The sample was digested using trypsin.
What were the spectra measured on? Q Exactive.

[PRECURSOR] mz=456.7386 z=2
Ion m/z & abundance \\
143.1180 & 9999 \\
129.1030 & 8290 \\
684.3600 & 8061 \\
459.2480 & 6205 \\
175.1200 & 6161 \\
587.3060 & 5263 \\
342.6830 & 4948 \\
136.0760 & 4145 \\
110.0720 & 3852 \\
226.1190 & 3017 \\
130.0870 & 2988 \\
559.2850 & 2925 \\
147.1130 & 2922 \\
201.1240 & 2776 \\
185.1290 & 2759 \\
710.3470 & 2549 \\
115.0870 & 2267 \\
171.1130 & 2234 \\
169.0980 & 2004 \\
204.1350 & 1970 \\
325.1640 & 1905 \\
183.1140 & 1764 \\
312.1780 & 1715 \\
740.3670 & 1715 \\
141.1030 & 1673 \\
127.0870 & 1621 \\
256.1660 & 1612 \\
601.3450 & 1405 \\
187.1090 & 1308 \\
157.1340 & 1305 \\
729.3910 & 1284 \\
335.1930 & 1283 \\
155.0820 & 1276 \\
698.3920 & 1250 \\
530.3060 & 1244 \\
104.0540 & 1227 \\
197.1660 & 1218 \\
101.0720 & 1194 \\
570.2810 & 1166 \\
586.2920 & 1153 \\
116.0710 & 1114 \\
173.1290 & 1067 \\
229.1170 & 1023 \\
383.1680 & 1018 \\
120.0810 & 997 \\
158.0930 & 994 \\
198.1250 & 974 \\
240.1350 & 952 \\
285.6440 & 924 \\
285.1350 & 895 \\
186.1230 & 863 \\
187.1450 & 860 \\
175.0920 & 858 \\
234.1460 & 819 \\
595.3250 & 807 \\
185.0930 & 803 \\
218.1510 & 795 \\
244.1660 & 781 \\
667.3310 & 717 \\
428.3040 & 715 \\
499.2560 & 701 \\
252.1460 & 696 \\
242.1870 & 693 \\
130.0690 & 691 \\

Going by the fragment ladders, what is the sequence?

Precursor record: m/z 456.7386 | charge 2+ | neutral mass 911.463 Da.

y series, reading in from the C-terminus, initial value water plus a proton (19.018):
y1 175.1200: +156.1022 = R
y2 312.1780: +137.0580 = H
y3 459.2480: +147.0700 = F
y4 587.3060: +128.0580 = Q
y5 684.3600: +97.0540 = P
From the final y ion to the full peptide (MH+): 228.11 = possibly D + L/I, or E + V, or M + P (order not shown)

Reading, N- to C-terminus: <gap 228.11>PQFHR (unresolved stretches are given as masses).

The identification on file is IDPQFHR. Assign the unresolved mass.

228.11 Da is ID, whose residues add up to 228.111.
The whole peptide comes to 911.461 Da, against 911.463 measured.

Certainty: 0.99
Annotation:
175.12: y1 +R
312.18: y2 +H
459.25: y3 +F
587.31: y4 +Q
684.36: y5 +P
342.68: y5++
229.12: b2 +ID
158.09: y1-NH3
570.28: y4-NH3
285.64: y4-NH3++
667.33: y5-NH3
201.12: a2
101.07: Q immonium
110.07: H immonium
120.08: F immonium